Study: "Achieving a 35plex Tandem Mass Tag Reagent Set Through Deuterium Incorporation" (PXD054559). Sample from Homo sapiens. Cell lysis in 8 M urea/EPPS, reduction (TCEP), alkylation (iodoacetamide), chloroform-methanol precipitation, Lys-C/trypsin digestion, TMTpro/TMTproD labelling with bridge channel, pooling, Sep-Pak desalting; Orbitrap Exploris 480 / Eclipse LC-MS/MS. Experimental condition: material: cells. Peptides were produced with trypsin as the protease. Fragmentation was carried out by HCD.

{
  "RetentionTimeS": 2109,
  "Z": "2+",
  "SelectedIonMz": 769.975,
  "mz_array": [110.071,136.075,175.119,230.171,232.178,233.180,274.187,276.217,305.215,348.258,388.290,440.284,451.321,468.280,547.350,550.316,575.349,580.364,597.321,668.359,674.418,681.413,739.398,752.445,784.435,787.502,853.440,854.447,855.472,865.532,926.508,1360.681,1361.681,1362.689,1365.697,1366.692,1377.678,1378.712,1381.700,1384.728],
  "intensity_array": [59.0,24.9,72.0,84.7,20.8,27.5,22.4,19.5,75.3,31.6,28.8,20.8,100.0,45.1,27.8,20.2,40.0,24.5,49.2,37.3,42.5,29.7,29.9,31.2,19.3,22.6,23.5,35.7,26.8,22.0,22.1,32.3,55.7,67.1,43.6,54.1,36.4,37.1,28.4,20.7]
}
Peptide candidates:
1. (tmtpro)-NGVVLATEK(tmtpro) (confidence 0.99)
Modifications: a TMTpro tag on the N-terminus and a TMTpro tag on K9
Chemical formula: C56[13C]14H121N13[15N]4O20
Intensity explained: 27%
Cleavages seen: 6 of 8
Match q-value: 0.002
Source protein: Proteasome subunit alpha type-2 (PSMA2, P25787)
Residues: 42-50
Organism: Homo sapiens
Observed mass: 1537.935 Da
Peptide ends: one end was not made by the enzyme
Explained peaks:
451.32: y1
580.36: y2
681.41: y3
752.45: y4
865.53: y5
575.35: b3
674.42: b4
787.50: b5
547.35: a3
305.22: cleaved tag